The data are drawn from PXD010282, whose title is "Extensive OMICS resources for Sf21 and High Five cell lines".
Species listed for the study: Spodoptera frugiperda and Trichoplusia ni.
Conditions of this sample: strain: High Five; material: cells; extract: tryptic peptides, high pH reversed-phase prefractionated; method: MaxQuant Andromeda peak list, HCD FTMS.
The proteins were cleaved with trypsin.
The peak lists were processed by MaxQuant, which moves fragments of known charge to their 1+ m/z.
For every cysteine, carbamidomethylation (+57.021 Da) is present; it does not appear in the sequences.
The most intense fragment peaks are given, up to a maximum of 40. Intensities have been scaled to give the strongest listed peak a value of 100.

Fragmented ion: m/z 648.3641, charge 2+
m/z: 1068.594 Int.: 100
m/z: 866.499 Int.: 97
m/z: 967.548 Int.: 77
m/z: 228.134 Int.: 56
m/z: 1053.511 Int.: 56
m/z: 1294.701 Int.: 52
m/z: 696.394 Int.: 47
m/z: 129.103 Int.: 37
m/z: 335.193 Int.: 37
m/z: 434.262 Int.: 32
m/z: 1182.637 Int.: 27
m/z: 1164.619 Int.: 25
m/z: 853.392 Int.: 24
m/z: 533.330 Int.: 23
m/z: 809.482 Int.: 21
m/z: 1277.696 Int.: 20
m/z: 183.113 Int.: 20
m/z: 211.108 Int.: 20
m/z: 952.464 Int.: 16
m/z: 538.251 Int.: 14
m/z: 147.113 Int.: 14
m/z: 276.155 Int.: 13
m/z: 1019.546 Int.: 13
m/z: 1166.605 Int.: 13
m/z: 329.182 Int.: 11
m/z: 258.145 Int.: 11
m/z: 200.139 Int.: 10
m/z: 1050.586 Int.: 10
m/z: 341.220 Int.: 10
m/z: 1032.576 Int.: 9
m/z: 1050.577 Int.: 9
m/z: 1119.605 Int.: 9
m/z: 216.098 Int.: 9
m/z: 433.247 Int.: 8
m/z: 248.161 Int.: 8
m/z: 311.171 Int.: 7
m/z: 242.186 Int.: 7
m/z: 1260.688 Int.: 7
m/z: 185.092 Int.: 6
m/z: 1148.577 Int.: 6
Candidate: LNTTGLYVVSTK [near certain, 99%]
PTMs: none
Elemental formula: C58H98N14O19
Calculated monoisotopic mass: 1294.7133 Da
Matched intensity: 68%
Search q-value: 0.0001
Order not fixed by the main ion series: none
Peaks accounted for: [(147.113, "y1 +K"), (248.161, "y2 +T"), (335.193, "y3 +S"), (434.262, "y4 +V"), (533.330, "y5 +V"), (696.394, "y6 +Y"), (809.482, "y7 +L"), (866.499, "y8 +G"), (967.548, "y9 +T"), (1068.594, "y10 +T"), (1182.637, "y11 +N"), (228.134, "b2 +LN"), (329.182, "b3 +T"), (129.103, "y1-H2O"), (1050.586, "y10-H2O"), (1164.619, "y11-H2O"), (211.108, "b2-NH3"), (311.171, "b3-H2O"), (200.139, "a2"), (216.098, "int(NT)"), (433.247, "int(GLYV)")]